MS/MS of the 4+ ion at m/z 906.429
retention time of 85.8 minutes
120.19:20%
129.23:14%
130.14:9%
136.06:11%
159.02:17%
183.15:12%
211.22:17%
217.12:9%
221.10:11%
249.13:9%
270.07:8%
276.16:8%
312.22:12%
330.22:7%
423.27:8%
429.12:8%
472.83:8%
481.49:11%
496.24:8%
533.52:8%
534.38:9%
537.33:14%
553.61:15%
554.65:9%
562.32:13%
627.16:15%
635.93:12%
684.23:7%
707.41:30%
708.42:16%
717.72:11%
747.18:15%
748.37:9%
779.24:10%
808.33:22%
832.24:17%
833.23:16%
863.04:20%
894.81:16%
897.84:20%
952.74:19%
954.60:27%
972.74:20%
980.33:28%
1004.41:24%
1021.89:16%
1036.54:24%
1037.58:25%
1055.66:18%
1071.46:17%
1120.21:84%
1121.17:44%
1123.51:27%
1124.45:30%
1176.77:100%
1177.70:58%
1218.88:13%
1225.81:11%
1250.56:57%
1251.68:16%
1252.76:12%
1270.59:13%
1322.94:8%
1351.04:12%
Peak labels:
mz,ion
276.16,y(2) +EK
423.27,y(3) +F
537.33,y(4) +N
707.41,y(6) +GI
808.33,y(7) +T
1036.54,y(10) +GGN
1123.51,y(11) +S
684.23,b(12)++
1055.66,b(18)++
1120.21,b(19)++ +E
747.18,b(19)+++
1250.56,b(21)++ +LF
863.04,b(22)+++ +S
1351.04,b(24)++ +GG
972.74,b(26)+++ +NT
429.12,b(4)-H2O
562.32,b(5) or y(11)++
635.93,b(11)++ or y(12)++
1176.77,y(21)++ or b(20)++
1270.59,y(12) or b(11)
120.19,immonium F
159.02,immonium W
708.42,y(6) 13C
Matches:
  SDEDDWSKPLPPSERLEQELFSGGNTGINFEK as its M+1 isotope (55%)
  SDEDDWSKPLPPSERLEQ(+0.98)ELFSGGNTGINFEK (25%)
The 1 Da shift has two readings: isotope or deamidation.
Observed mass: 3621.687 Da (M+1 peak)

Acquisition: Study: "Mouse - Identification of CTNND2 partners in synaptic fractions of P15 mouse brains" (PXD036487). The biological material was derived from Mus musculus. Sample conditions: strain: Swiss; material: brain synaptic membrane fraction; time: postnatal day 15. The protease here was trypsin. Acquisition: HCD on Orbitrap Fusion. Fragment m/z values are accurate only to about 0.5.